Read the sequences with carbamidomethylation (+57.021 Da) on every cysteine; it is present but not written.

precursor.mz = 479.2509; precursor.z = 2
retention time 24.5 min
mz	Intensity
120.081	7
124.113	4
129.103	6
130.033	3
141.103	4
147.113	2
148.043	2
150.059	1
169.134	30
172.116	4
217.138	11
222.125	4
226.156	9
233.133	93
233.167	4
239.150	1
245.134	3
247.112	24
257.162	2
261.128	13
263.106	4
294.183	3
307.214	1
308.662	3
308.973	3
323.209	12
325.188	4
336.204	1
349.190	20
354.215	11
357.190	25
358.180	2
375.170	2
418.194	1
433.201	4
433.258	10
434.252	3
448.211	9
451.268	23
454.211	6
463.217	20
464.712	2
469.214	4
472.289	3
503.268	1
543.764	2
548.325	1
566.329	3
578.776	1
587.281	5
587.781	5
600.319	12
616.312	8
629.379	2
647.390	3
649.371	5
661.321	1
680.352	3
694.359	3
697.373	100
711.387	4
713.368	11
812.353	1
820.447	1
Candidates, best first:
- M(ox)LPPKQPM (secure, 99%)
PTMs: oxidation on M1
Chemical formula: C42H72N10O11S2
Precursor error: +5.1 ppm
From protein: TOX high mobility group box family member 2 (TOX2, Q96NM4)
Organism: Homo sapiens
Residues whose order the peaks leave open: M1-L2
Labelled peaks: y6 = 697.373 | a2 = 233.133 | y2 = 247.112 | int PPKQ = 451.268 | y6²⁺ = 349.190 | b2 = 261.128 | y5 = 600.319 | int PPK = 323.209 | int PKQ = 354.215 | int PK = 226.156 | b6 = 711.387 | y6-NH3 = 680.352 | b6-CH4SO = 647.390 | b6-NH3 = 694.359 | b3-CH4SO = 294.183 | int KQ = 257.162 | b3 = 358.180 | y3 = 375.170 | y4 = 503.268 | int PPKQP = 548.325 | y1 = 150.059

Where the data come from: The biological material was derived from Homo sapiens. Fragmentation = HCD.